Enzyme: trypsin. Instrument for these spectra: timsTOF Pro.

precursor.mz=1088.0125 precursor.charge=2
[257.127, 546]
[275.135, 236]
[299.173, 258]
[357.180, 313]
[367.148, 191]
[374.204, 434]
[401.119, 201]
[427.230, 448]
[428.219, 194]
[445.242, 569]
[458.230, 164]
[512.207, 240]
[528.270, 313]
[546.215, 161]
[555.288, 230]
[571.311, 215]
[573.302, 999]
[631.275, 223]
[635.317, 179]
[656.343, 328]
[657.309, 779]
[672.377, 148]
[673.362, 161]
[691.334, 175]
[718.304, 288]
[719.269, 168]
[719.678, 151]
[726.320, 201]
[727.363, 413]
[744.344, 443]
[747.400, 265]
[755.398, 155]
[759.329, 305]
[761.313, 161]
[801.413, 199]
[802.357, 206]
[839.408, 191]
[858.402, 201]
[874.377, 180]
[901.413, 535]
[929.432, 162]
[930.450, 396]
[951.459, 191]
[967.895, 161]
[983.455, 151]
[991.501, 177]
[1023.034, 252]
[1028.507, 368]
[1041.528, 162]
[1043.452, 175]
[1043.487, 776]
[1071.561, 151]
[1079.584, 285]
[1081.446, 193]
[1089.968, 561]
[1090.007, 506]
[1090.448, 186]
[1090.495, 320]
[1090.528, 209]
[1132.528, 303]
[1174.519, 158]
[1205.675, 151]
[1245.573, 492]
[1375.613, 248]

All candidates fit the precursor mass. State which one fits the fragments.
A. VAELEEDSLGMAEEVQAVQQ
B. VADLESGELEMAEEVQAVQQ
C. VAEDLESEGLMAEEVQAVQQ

Candidate C. Compare the matched b and y ions: 11 for A, 12 for B and 14 for C.

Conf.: near certain
Fragment ions: y2-H2O at 257.127; y2 at 275.135; int. VQA at 299.173; y3-NH3 at 357.180; y3 at 374.204; y4-H2O at 427.230; y4-NH3 at 428.219; y4 at 445.242; b5 at 528.270; y5 at 573.302; b6 at 657.309; y6 at 672.377; b7-H2O at 726.320; b7 at 744.344; y7 at 801.413; y8 at 930.450; b10 at 1043.487; y10 at 1132.528; b11 at 1174.519; b12 at 1245.573